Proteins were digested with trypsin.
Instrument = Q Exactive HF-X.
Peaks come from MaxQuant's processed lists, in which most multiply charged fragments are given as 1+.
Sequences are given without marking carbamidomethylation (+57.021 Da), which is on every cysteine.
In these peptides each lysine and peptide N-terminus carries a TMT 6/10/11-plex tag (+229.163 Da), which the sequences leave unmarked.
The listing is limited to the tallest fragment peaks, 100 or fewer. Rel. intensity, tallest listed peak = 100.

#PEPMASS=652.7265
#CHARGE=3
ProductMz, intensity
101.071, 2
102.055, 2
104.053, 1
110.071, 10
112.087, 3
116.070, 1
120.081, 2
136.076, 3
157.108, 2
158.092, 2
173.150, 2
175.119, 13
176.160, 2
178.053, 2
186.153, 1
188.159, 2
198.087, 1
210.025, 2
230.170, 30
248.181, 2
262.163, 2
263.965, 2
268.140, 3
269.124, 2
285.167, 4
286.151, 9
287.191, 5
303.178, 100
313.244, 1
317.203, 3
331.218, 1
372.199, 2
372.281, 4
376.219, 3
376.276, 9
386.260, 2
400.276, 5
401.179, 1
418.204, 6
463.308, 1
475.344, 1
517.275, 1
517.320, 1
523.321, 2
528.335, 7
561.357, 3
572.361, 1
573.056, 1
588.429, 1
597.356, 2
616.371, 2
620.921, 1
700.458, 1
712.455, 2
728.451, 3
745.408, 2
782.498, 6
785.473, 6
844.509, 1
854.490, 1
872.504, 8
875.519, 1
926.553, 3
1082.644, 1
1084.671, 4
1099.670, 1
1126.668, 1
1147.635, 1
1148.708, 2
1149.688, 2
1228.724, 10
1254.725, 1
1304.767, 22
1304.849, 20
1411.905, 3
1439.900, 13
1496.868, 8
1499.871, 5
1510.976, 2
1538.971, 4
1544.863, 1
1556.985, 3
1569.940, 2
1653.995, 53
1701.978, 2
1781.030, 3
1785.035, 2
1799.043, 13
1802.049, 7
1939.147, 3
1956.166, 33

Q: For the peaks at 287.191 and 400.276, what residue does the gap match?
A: Peak-to-peak difference 113.085; matches leucine or isoleucine (L/I), residue mass 113.084.

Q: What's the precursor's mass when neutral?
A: M = (m/z − 1.00728) × 3 = 1955.158 Da.

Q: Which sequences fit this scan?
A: GIQSLGSPIKVN(deam)QR 99%

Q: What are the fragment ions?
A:
y1: 175.119
y2: 303.178
y3: 418.204
y4: 517.275
y7: 1084.671
y9: 1228.724
b1: 287.191
b2: 400.276
b3: 528.335
b5: 728.451
b6: 785.473
b7: 872.504
b9: 1082.644
b10: 1439.900
b11: 1538.971
b12: 1653.995
y1-H2O: 157.108
y1-NH3: 158.092
y2-H2O: 285.167
y2-NH3: 286.151
y3-NH3: 401.179
b4-H2O: 597.356
b7-H2O: 854.490
a2: 372.281
a5: 700.458
a7: 844.509
a10: 1411.905
a11: 1510.976
precursor: 1956.166
int KVN(deam): 572.361
int PIKVN(deam): 782.498
Imm-Q: 101.071
Imm-R-NH3: 112.087
tag ion: 230.170

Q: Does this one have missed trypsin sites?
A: The number of missed sites is 1: after K10.

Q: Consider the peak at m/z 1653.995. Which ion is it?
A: The ion at m/z 1653.995 is b12, corresponding to the first 12 residues (GIQSLGSPIKVN), charge 1+.